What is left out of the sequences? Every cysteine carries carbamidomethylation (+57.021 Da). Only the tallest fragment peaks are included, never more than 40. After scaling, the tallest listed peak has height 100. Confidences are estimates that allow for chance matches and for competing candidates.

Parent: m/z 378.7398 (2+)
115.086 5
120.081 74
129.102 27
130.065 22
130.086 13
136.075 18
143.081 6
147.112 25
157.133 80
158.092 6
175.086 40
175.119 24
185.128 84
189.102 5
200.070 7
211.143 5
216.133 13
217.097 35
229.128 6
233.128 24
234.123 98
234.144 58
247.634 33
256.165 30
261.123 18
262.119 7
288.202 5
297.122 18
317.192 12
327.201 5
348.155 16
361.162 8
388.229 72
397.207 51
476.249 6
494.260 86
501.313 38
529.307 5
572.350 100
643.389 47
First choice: LAAIAAAR
Confidence: 0.99
Formula: C33H61N11O9
Calculated mass: 755.4654 Da
Explained intensity: 42%
Cleavages seen: 6 of 7
Observed mass: 755.465 Da
Peak labels:
115.086 internal-AA-CO
143.081 internal-AA
157.133 a2
158.092 y1-NH3
175.119 y1
185.128 b2
229.128 y2-NH3
256.165 b3
317.192 y3
327.201 internal-AAIA
388.229 y4
501.313 y5
572.350 y6
643.389 y7

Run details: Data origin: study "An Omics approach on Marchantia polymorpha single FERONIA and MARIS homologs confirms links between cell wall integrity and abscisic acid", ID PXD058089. The material is from Marchantia polymorpha. Conditions of this sample: run type: fraction series; material: thallus with rhizoids; pooled conditions: Tak-1, Tak-2, Mpfer-1, Mpmri-1; extract: strong cation exchange fractionation; fraction: SCX fraction 5. The proteins underwent trypsin digestion. MS instrument: Q Exactive Plus | fragmentation: HCD.